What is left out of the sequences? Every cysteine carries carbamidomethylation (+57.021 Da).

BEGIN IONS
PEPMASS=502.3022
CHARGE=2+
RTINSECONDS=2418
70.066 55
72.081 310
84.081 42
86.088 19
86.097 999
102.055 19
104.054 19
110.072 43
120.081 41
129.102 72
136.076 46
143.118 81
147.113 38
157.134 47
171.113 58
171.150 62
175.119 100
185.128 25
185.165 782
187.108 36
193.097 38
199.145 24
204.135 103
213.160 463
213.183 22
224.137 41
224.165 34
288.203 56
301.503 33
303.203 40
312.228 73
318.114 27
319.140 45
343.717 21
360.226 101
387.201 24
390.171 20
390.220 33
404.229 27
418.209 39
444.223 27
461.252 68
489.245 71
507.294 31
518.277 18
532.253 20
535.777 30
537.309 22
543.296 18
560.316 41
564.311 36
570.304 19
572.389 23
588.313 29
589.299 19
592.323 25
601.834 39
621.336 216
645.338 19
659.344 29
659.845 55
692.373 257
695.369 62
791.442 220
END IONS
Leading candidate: VLVAGGFGVGK
Chance of being right: 0.85
Modified residues: none
Calculated monoisotopic mass: 1002.5862 Da
Bonds covered: 9 of 10
Measured neutral mass: 1002.590 Da
Order taken from the database: V1-L2
Fragment ions: 72.081 is immonium V, 84.081 is immonium K-NH3, 86.097 is immonium L/I, 120.081 is immonium F, 129.102 is y1-H2O, 143.118 is internal VA-CO, 147.113 is y1, 171.113 is internal VA, 185.165 is a2, 187.108 is y2-NH3, 204.135 is y2, 213.160 is b2, 303.203 is y3, 312.228 is b3, 319.140 is internal GGFG, 360.226 is y4, 507.294 is y5, 564.311 is y6, 621.336 is y7, 692.373 is y8, 791.442 is y9

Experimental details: Biological source: Streptomyces peucetius subsp. caesius. Proteins were digested with trypsin. Measured on Q Exactive HF (HCD).